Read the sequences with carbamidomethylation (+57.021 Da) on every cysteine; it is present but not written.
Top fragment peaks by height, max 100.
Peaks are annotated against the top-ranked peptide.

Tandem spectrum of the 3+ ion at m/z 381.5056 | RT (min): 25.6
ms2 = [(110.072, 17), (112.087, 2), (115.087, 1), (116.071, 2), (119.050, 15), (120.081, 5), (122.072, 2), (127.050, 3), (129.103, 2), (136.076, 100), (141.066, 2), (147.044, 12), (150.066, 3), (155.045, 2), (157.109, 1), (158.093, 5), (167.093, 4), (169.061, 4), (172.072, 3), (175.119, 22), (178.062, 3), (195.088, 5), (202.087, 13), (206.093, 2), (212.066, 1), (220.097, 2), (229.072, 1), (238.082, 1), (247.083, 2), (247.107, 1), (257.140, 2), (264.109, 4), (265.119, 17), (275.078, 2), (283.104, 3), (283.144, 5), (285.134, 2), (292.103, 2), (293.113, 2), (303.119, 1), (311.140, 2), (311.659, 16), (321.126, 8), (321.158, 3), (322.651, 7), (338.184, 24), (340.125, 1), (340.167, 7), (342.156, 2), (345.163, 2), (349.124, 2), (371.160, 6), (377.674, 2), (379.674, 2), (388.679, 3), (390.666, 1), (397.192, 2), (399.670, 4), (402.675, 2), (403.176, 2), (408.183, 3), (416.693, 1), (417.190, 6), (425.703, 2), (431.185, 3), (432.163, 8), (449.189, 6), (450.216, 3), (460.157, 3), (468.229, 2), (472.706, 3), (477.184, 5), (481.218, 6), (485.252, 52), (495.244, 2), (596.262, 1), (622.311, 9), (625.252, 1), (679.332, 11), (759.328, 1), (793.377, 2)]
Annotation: 175.119 (y1), 338.184 (y2), 485.252 (y3), 622.311 (y4), 311.659 (y4++), 679.332 (y5), 340.167 (y5++), 793.377 (y6), 397.192 (y6++), 425.703 (y7++), 293.113 (b2), 157.109 (y1-H2O), 158.093 (y1-NH3), 321.158 (y2-NH3), 468.229 (y3-NH3), 388.679 (y6-NH3++), 417.190 (y7-NH3++), 481.218 (y8-H2O++), 265.119 (a2), 167.093 (internal-GH-CO), 172.072 (internal-GN), 195.088 (internal-GH), 257.140 (internal-HF-CO), 283.144 (internal-FY-CO), 285.134 (internal-HF), 311.140 (internal-FY), 342.156 (internal-GHF), 110.072 (imm(H)), 112.087 (imm(R-NH3)), 120.081 (imm(F)), 136.076 (imm(Y))
Likeliest peptide: YEGNGHFYR, probability 99%
Mods: none
Theoretical neutral mass: 1141.4941 Da
Precursor error: +0.8 ppm
Residues whose order the peaks leave open: Y1-E2

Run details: Sample organism: Homo sapiens. Spectra were acquired by HCD fragmentation.